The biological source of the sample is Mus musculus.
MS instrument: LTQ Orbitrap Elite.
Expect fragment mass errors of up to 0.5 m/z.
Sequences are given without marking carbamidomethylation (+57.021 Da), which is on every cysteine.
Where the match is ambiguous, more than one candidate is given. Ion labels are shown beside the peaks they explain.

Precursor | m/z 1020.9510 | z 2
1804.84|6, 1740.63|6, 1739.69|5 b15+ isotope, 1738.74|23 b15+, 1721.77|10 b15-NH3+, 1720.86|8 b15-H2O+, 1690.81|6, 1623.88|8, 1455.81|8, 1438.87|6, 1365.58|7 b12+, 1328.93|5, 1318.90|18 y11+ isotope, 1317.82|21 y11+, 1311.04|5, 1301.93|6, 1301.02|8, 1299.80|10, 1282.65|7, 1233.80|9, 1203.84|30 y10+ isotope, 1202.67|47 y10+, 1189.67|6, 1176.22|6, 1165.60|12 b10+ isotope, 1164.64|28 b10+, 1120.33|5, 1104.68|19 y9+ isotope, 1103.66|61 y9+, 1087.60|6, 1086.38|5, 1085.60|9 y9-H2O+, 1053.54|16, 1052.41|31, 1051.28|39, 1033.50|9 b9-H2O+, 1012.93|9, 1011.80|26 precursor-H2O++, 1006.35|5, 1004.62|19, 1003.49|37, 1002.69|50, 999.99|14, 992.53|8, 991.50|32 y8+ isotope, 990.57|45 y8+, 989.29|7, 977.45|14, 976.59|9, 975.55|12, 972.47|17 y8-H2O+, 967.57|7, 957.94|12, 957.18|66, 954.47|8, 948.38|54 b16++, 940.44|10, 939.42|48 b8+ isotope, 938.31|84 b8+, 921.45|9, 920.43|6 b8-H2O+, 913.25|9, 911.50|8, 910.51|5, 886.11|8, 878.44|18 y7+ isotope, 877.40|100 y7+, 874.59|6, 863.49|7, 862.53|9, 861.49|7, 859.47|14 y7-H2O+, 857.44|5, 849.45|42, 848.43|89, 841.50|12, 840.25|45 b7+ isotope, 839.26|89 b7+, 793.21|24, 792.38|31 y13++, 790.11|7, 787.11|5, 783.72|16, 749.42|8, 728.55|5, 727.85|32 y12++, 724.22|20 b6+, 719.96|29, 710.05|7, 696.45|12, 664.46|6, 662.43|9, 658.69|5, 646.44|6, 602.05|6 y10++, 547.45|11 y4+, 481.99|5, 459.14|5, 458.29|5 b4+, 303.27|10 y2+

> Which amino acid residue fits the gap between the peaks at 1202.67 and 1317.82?
Between the peaks lies a gap of 115.15, matching aspartate (D), for which the residue mass is 115.03.

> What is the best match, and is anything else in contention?
[-17.0265]-CGQEEHDVLLSNEEDRK
Certainty: near certain
Could also be: n/a

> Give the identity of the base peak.
Assignment for m/z 877.40: y7+, i.e. the last 7 residues (SNEEDRK), charge 1+.